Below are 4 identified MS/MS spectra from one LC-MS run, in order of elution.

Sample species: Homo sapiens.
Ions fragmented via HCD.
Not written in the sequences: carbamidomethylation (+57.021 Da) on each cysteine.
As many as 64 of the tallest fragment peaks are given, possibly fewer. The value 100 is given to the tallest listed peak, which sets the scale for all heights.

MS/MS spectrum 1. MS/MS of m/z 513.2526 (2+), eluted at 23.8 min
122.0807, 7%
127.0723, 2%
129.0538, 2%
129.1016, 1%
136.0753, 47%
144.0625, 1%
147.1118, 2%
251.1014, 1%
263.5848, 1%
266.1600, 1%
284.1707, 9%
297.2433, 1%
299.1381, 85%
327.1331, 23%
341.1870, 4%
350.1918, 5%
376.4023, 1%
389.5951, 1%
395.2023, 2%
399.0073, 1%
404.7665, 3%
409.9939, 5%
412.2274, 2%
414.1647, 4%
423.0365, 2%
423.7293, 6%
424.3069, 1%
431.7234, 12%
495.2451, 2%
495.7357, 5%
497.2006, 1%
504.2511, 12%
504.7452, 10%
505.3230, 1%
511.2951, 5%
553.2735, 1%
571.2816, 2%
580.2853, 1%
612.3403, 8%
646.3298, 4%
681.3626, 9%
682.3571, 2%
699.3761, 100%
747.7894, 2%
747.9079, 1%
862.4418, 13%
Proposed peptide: YYSTVQHK
Match probability: 0.99
Annotated peaks:
- 129.10: y1-H2O
- 136.08: immonium Y
- 147.11: y1
- 251.10: int. YS
- 266.16: y2-H2O
- 284.17: y2
- 299.14: a2
- 327.13: b2
- 341.19: y6-H2O 2+
- 350.19: y6 2+
- 395.20: y3-NH3
- 412.23: y3
- 414.16: b3
- 431.72: y7 2+
- 497.20: b4-H2O
- 504.25: precursor-H2O 2+
- 504.75: precursor-NH3 2+
- 511.30: y4
- 612.34: y5
- 681.36: y6-H2O
- 699.38: y6
- 862.44: y7

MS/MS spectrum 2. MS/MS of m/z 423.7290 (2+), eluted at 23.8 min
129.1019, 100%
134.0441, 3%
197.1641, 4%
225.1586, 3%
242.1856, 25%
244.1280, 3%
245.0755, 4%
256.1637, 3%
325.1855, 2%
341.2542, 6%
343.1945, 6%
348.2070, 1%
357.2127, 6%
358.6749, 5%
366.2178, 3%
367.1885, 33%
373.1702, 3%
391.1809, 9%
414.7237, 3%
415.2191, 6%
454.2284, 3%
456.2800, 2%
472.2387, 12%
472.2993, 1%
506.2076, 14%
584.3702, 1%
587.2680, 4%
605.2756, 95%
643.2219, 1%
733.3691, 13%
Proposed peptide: LKVDKED
Match probability: 0.99
Annotated peaks:
- 134.04: y1
- 225.16: b2-NH3
- 242.19: b2
- 244.13: int. DK
- 245.08: y2-H2O
- 341.25: b3
- 343.19: int. KVD
- 348.21: b6-H2O 2+
- 357.21: b6 2+
- 358.67: y6-NH3 2+
- 367.19: y6 2+
- 373.17: y3-H2O
- 391.18: y3
- 414.72: precursor-H2O 2+
- 415.22: precursor-NH3 2+
- 456.28: b4
- 472.24: int. VDKE
- 506.21: y4
- 584.37: b5
- 587.27: y5-H2O
- 605.28: y5
- 733.37: y6

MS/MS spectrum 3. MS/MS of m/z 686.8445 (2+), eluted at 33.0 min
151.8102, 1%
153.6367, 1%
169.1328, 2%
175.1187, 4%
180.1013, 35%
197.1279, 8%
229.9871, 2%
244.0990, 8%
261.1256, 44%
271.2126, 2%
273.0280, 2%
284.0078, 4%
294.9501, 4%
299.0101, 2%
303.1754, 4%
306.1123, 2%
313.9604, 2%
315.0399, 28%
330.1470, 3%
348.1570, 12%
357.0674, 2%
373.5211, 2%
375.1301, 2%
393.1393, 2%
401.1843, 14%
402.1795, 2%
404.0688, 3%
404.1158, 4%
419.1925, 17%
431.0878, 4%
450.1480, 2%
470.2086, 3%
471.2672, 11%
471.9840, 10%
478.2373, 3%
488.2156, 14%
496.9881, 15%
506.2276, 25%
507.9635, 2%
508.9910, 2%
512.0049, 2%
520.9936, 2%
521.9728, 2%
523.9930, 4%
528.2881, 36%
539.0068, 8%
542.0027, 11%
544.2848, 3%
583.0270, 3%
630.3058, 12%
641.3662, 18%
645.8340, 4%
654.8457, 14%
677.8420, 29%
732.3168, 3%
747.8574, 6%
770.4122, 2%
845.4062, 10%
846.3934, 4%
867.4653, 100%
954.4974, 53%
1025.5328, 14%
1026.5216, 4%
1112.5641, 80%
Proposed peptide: LM[Oxidation]SASPELGPAQR
Match probability: 0.99
Annotated peaks:
- 175.12: y1
- 197.13: b2-CH4SO
- 261.13: b2
- 303.18: y2
- 306.11: int. M[Oxidation]SA
- 330.15: b3-H2O
- 348.16: b3
- 393.14: int. M[Oxidation]SAS
- 401.18: b4-H2O
- 419.19: b4
- 471.27: y4
- 488.22: b5-H2O
- 506.23: b5
- 528.29: y5
- 630.31: y12 2+
- 641.37: y6
- 654.85: precursor-CH4SO 2+
- 677.84: precursor-H2O 2+
- 732.32: b7
- 770.41: y7
- 845.41: b8
- 867.47: y8
- 954.50: y9
- 1025.53: y10
- 1112.56: y11

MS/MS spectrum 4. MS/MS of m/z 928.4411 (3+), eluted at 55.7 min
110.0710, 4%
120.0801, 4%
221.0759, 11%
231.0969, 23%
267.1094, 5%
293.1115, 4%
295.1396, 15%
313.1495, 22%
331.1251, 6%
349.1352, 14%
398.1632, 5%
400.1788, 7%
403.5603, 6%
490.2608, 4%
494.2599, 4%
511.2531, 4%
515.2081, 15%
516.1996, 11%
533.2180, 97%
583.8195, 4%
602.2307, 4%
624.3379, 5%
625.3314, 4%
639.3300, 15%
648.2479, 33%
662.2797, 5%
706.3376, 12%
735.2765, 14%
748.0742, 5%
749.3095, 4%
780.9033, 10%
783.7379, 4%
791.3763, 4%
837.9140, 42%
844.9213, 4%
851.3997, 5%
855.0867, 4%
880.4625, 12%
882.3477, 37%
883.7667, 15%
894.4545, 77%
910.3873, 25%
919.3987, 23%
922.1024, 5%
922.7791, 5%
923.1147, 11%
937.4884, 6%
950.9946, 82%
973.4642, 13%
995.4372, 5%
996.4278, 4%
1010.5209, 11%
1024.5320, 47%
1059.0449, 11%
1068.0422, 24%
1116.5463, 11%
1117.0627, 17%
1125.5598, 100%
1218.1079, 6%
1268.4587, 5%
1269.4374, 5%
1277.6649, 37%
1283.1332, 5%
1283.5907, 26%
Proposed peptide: LVHTTAIEHFQPNADLLFSDPSQSD picked at isotope +1
Match probability: 0.90
Annotated peaks:
- 110.07: immonium H
- 120.08: immonium F
- 221.08: y2
- 267.11: int. EH
- 295.14: int. PSQ-H2O
- 313.15: int. PSQ
- 331.13: y3-H2O
- 349.14: y3
- 398.16: int. PNAD
- 400.18: int. PSQS
- 511.25: int. PNADL
- 515.21: y5-H2O
- 516.20: y5-NH3
- 533.22: y5
- 624.34: int. PNADLL
- 639.33: b11 2+
- 648.25: y6
- 735.28: y7
- 837.91: b15 2+
- 882.35: y8
- 894.45: b16 2+
- 922.10: precursor-H2O 3+
- 950.99: b17 2+
- 995.44: y9
- 1024.53: b18 2+
- 1059.04: b19-H2O 2+
- 1068.04: b19 2+
- 1116.55: b20-H2O 2+
- 1125.56: b20 2+
- 1277.66: b11